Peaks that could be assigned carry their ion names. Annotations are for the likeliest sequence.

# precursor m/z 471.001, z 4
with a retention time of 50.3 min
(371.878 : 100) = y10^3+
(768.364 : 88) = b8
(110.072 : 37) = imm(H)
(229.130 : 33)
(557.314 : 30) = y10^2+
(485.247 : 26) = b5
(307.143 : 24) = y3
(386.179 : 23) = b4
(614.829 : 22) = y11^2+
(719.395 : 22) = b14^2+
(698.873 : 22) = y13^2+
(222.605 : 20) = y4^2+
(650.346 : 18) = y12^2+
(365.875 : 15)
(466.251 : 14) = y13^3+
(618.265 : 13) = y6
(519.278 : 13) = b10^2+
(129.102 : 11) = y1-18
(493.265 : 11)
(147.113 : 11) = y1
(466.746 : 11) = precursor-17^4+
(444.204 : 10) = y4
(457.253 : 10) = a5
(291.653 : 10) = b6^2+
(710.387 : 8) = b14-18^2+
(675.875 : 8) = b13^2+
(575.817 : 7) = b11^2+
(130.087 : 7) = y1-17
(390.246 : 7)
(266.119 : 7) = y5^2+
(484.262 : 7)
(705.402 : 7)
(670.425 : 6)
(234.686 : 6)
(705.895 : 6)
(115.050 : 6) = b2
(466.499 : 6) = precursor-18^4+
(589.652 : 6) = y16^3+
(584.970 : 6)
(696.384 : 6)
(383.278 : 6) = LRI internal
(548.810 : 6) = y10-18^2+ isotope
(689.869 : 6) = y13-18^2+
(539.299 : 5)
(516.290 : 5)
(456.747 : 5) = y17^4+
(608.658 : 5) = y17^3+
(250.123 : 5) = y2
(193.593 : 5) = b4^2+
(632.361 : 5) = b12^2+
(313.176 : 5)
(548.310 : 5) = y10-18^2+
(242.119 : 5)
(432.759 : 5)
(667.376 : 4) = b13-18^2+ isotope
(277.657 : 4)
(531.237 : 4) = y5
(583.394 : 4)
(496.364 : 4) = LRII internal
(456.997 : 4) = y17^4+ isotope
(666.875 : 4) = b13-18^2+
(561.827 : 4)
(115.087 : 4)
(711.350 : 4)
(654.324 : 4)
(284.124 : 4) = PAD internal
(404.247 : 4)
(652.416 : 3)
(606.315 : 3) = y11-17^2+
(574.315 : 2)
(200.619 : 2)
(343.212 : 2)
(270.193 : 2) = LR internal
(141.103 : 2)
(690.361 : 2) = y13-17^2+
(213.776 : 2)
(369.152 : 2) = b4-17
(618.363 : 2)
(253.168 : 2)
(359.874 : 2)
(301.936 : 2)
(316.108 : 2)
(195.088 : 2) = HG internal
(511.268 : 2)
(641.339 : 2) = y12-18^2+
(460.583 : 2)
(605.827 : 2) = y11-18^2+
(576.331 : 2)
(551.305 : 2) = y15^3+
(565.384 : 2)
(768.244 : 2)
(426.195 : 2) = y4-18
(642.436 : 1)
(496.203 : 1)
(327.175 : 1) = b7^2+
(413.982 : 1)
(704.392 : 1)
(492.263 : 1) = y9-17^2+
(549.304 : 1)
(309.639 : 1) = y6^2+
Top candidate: GGDRVPADLRIISSHGCK (99%)
Mods: none
Formula: C78H133N27O25S
Intensity explained: 77%
Bonds covered: 16 of 17
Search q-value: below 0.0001
Source protein: Sodium/potassium-transporting ATPase subunit alpha-2 (Atp1a2, Q6PIE5)
Location: 193-210
Organism: Mus musculus
Precursor neutral mass: 1879.975 Da
Order not shown by the fragments: L9-R10

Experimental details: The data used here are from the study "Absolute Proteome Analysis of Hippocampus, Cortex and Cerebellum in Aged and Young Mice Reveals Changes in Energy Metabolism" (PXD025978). The sample originates from Mus musculus. Recorded for this sample: strain: C57BL/10J; extract: SDS lysate, MED FASP LysC and trypsin digest. Protein digestion was performed with trypsin. Recorded with HCD fragmentation (instrument: Q Exactive HF).